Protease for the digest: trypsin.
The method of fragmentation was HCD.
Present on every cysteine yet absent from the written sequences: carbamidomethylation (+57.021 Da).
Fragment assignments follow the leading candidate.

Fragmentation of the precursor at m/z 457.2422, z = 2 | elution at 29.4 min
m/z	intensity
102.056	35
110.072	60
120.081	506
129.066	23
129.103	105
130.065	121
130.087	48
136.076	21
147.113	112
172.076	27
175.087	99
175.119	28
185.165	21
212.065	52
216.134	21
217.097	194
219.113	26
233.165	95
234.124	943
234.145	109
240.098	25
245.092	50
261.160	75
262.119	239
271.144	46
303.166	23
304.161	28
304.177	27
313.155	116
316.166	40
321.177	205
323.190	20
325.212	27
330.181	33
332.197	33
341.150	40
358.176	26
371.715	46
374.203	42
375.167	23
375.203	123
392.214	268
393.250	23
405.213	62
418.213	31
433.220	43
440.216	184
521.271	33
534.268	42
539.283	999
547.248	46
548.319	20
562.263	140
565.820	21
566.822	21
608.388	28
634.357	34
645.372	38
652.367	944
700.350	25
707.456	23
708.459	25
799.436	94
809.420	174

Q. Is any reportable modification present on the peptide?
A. No, none to report.

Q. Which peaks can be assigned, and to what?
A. y1 147.11; y2 234.15; y3 321.18; y4 392.21; y5 539.28; y6 652.37; y7 799.44; b2 262.12; b3 375.20; y1-H2O 129.10; y1-NH3 130.09; y2-H2O 216.13; y3-H2O 303.17; y4-H2O 374.20; y5-H2O 521.27; y6-H2O 634.36; b2-NH3 245.09; b3-NH3 358.18; a2 234.12; internal-FA 219.11; internal-FI-CO 233.17; internal-FI 261.16; internal-IFA 332.20; F immonium 120.08

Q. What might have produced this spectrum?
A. NFIFASSK
Assignment confidence: confident, 99%

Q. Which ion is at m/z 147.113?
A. At m/z 147.113 the ion is y1, which denotes the last residue (K), charge 1+.

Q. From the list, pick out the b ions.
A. b2 and b3.

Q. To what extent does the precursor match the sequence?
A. Theory gives m/z 457.2425; the error is then -0.7 ppm.

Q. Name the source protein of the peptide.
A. Zinc finger MYM-type protein 5 (ZMYM5, Q9UJ78), residues 81 to 88.